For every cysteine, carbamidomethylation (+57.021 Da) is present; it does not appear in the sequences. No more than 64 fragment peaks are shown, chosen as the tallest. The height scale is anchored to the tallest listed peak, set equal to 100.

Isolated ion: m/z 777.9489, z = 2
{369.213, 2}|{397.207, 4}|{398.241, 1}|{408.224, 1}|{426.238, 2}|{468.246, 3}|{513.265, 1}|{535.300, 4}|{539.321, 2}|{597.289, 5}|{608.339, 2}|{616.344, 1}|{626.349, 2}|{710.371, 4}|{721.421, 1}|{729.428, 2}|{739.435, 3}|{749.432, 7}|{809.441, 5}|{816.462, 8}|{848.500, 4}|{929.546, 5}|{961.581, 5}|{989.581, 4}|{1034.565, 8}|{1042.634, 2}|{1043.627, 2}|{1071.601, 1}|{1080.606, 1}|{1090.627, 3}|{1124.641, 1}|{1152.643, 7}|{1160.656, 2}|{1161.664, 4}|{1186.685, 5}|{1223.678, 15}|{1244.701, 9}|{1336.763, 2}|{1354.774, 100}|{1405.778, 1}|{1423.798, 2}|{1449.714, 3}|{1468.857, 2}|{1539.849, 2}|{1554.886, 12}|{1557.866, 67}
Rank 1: SLPAGSLISLHIYAL
Estimated confidence: 99%
Modifications: none
Chemical formula: C73H119N17O20
Monoisotopic mass: 1553.8817 Da
Error: +1.0 ppm
Share of listed intensity explained: 48%
Bonds covered: 9 of 14
Source protein: Cytochrome P450 4B1 (Cyp4b1, Q64462)
Location: 398-412
Taxon: Mus musculus
Observed mass: 1553.883 Da
Peak identities:
1354.77,y13
1554.89,precursor
816.46,y7
929.55,y8
1186.69,y11
739.44,b8
729.43,y6
608.34,b7-H2O
1423.80,b14
1336.76,y13-H2O
626.35,b7
539.32,int(PAGSLI)
426.24,b5
369.21,b4
1042.63,y9
398.24,a5
721.42,b8-H2O
1405.78,b14-H2O
616.34,y5
408.22,b5-H2O
513.27,b6

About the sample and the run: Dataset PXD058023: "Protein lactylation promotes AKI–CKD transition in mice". The sample is from Mus musculus. Conditions of this sample: material: kidney. Proteins were digested with trypsin. Spectra were acquired on timsTOF Pro. Multiply charged fragments may be listed at their singly charged m/z, since the data were charge-deconvoluted.